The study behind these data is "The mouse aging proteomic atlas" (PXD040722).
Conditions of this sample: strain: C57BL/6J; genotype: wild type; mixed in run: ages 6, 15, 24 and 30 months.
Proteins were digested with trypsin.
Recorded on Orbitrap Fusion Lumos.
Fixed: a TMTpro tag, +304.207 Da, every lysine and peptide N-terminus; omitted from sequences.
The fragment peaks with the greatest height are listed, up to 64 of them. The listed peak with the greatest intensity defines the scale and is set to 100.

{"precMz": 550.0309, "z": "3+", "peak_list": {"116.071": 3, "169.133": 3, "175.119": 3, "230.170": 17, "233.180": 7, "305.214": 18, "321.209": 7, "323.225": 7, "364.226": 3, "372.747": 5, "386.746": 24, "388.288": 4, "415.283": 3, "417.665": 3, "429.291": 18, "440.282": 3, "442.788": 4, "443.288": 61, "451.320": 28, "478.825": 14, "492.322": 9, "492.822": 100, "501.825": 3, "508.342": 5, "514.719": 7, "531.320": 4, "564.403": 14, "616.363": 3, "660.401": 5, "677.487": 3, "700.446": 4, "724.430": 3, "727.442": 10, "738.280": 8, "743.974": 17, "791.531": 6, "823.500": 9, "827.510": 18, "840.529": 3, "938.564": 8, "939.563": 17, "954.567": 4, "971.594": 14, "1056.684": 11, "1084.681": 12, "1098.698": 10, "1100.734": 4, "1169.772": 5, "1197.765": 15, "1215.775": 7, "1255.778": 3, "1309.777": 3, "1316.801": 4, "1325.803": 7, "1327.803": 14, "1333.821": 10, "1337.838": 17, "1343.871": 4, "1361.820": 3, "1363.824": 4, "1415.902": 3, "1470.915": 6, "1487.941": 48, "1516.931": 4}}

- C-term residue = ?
  Residue: lysine (K).

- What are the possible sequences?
  - SRPVINILK	99%

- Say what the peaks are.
  305.214 tag ion, 364.226 b4-NH3++, 451.320 y1, 531.320 b2-NH3, 564.403 y2, 677.487 y3, 727.442 b4-NH3, 791.531 y4, 840.529 b5-NH3, 954.567 b6-NH3, 971.594 b6, 1056.684 a7, 1084.681 b7, 1100.734 y7, 1169.772 a8, 1197.765 b8